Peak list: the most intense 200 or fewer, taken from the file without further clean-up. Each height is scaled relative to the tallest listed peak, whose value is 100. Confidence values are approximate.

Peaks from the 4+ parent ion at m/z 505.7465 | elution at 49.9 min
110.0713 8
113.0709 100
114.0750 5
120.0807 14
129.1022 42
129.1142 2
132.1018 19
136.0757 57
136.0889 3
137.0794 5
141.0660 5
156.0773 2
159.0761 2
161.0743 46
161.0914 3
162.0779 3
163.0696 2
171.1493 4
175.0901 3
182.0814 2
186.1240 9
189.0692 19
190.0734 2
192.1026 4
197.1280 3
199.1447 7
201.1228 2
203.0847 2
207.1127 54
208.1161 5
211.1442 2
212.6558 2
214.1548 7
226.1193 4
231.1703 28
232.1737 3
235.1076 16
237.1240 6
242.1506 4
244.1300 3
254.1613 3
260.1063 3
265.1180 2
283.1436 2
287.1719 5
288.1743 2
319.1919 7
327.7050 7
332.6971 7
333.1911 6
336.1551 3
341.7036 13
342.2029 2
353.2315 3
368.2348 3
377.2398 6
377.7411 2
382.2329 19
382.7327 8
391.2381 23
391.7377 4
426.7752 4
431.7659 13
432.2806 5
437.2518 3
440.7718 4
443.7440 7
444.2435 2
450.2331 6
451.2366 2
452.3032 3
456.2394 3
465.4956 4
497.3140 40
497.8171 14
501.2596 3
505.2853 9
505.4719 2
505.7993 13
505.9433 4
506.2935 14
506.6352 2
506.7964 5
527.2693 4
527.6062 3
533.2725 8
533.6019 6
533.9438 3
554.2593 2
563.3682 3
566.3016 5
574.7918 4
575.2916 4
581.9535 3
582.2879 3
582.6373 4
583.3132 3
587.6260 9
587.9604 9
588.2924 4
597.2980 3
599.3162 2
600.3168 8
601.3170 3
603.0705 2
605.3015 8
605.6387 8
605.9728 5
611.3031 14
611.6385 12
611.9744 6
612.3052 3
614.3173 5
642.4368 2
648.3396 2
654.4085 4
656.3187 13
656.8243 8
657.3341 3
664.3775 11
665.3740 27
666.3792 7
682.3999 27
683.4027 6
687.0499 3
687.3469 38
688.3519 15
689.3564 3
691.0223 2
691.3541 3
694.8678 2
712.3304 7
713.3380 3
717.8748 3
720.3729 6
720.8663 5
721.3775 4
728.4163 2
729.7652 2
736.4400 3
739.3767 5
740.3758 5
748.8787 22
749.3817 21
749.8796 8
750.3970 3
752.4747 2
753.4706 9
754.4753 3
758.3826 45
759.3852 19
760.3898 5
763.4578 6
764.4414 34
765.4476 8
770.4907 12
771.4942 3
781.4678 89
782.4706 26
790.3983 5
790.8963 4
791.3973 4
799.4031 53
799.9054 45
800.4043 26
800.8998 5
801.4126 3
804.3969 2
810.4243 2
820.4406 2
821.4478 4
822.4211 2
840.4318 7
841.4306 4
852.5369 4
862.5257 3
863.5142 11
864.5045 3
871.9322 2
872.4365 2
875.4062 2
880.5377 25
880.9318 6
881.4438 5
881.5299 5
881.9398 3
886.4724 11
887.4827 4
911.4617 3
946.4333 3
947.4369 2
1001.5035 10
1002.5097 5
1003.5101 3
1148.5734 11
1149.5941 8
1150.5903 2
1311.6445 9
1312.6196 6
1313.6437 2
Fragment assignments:
182.0814	y1
437.2518	y3
600.3168	y4
687.3469	y5
758.3826	y6
886.4724	y7
443.7440	y7^2+
1001.5035	y8
501.2596	y8^2+
1148.5734	y9
574.7918	y9^2+
1311.6445	y10
656.3187	y10^2+
720.3729	y11^2+
748.8787	y12^2+
799.4031	y13^2+
533.2725	y13^3+
880.9318	y14^2+
587.6260	y14^3+
611.3031	y15^3+
189.0692	b2
260.1063	b3
790.3983	y13-18^2+
871.9322	y14-18^2+
161.0743	a2
287.1719	TGK internal
336.1551	AYT internal
450.2331	YTGK internal
554.2593	KYFD internal
120.0807	imm F
129.1142	imm R
136.0757	imm Y
137.0794	imm Y 13C
162.0779	a2 13C
190.0734	b2 13C
444.2435	y7^2+ 13C
451.2366	YTGK internal 13C
533.6019	y13^3+ 13C
575.2916	y9^2+ 13C
587.9604	y14^3+ 13C
588.2924	y14^3+ 13C2
601.3170	y4 13C
611.6385	y15^3+ 13C
611.9744	y15^3+ 13C2
612.3052	y15^3+ 13C3
656.8243	y10^2+ 13C
688.3519	y5 13C
689.3564	y5 13C2
749.3817	y12^2+ 13C
749.8796	y12^2+ 13C2
759.3852	y6 13C
760.3898	y6 13C2
790.8963	y13-18^2+ 13C
791.3973	y13-18^2+ 13C2
799.9054	y13^2+ 13C
800.4043	y13^2+ 13C2
800.8998	y13^2+ 13C3
872.4365	y14-18^2+ 13C
887.4827	y7 13C
1002.5097	y8 13C
1003.5101	y8 13C2
Assignment: GMAYTGKYFDKASYRVY - confident
PTMs: none | Chemical formula: C94H134N22O26S | Matched intensity: 38% | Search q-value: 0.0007 | Source protein: Transketolase (TKT, P29401) | Stretches of unproven order: G1-M2, R15-V16
Likely co-fragmented peptide: QLQRGVVVL (2+), giving y1 132.1018, y2 231.1703, b2 242.1506, b6 682.3999, y7 770.4907, b7 781.4678, b8 880.5377

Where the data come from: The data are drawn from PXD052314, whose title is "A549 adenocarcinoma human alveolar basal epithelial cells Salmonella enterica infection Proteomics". Organisms in this study: Escherichia coli and Homo sapiens. A549 cells infected with Salmonella enterica; MAPP proteasome-peptide isolation, proteasome pull-down and whole-cell extract; trypsin digestion for shotgun; label-free LC-MS/MS on Orbitrap Exploris 480. The sample: strain: A549; material: cells. No protease digestion was performed before the peptides were measured. Instrument: Orbitrap Exploris 480 (fragmentation by HCD).